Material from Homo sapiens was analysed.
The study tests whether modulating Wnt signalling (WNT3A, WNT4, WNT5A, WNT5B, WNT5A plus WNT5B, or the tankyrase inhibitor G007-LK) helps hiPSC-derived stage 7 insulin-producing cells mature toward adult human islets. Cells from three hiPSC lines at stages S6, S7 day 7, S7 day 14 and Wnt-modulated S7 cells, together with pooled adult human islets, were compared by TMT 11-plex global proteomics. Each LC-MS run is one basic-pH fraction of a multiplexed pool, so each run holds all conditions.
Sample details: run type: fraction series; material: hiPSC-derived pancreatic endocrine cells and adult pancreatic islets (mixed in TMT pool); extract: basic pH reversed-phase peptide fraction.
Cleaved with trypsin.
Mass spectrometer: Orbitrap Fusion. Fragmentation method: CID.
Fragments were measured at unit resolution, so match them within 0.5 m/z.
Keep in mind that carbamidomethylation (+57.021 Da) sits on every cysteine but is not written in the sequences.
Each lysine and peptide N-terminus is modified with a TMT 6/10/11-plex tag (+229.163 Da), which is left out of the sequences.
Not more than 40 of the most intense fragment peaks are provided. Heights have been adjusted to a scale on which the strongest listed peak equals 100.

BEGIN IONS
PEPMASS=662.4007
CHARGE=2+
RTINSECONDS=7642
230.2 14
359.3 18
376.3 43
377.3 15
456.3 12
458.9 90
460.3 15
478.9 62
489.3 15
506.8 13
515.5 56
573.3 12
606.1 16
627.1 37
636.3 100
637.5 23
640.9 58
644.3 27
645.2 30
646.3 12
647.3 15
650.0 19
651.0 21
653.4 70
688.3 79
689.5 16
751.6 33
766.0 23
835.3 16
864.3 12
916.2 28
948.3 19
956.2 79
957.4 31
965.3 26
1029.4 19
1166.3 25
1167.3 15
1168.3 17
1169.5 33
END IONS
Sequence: ETIDFLK, 99%
Formula: C56[13C]8H104N10[15N]2O17
Calculated monoisotopic mass: 1322.7851 Da
Precursor mass error: +1.3 ppm
Intensity explained: 39%
Protein: Neuron navigator 1 (NAV1, Q8NEY1)
Position in protein: 1144-1150
Taxon: Homo sapiens
Neutral mass: 1322.787 Da
Order not shown by the fragments: none
Assigned peaks:
ion	m/z
y3	636.3
b4	688.3
p-H2O++	653.4
y1	376.3
y4	751.6
y6	965.3
y3 isotope	637.5
b6	948.3
b1	359.3
b5	835.3
y1 isotope	377.3
b2	460.3
y2	489.3
y5	864.3
b3	573.3